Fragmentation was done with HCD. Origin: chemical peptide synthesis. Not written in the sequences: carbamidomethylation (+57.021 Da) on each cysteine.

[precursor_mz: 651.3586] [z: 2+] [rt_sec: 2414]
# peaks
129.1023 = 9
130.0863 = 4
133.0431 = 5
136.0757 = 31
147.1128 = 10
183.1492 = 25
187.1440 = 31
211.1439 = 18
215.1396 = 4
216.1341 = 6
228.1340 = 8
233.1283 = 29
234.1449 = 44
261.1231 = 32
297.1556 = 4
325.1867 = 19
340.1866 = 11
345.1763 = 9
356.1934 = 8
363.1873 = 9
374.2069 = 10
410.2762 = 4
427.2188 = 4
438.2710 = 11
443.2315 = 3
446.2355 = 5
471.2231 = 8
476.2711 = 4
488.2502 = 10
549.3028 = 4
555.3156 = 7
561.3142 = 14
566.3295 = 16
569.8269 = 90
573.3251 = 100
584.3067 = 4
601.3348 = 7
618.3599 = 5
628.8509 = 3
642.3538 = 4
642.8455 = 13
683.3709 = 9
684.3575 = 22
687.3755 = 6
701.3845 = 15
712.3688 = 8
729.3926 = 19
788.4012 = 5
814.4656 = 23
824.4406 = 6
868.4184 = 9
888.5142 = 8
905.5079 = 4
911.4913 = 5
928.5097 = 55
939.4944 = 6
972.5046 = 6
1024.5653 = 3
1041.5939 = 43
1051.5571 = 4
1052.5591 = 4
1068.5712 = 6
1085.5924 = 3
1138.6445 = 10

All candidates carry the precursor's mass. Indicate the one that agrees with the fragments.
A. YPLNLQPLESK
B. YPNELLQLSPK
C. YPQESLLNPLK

A fits best. Matches (b and y ions) = 17 for A, 5 for B and 5 for C.

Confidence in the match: 0.99
Explained peaks: 147.1128 y(1), 234.1449 y(2), 363.1873 y(3), 476.2711 y(4), 573.3251 y(5), 701.3845 y(6), 814.4656 y(7), 928.5097 y(8), 1041.5939 y(9), 1138.6445 y(10), 569.8269 y(10) 2+, 261.1231 b(2), 374.2069 b(3), 488.2502 b(4), 601.3348 b(5), 729.3926 b(6), 1068.5712 b(9), 129.1023 y(1)-H2O, 130.0863 y(1)-NH3, 216.1341 y(2)-H2O, 345.1763 y(3)-H2O, 555.3156 y(5)-H2O, 683.3709 y(6)-H2O, 684.3575 y(6)-NH3, 911.4913 y(8)-NH3, 1024.5653 y(9)-NH3, 561.3142 y(10)-NH3 2+, 356.1934 b(3)-H2O, 471.2231 b(4)-NH3, 584.3067 b(5)-NH3, 712.3688 b(6)-NH3, 233.1283 a(2), 642.3538 precursor-H2O 2+, 642.8455 precursor-NH3 2+, 183.1492 int. PL-CO, 211.1439 int. PL, 228.1340 int. LN, 325.1867 int. PLN, 340.1866 int. PLE, 427.2188 int. PLES, 438.2710 int. PLNL, 566.3295 int. PLNLQ, 136.0757 Imm-Y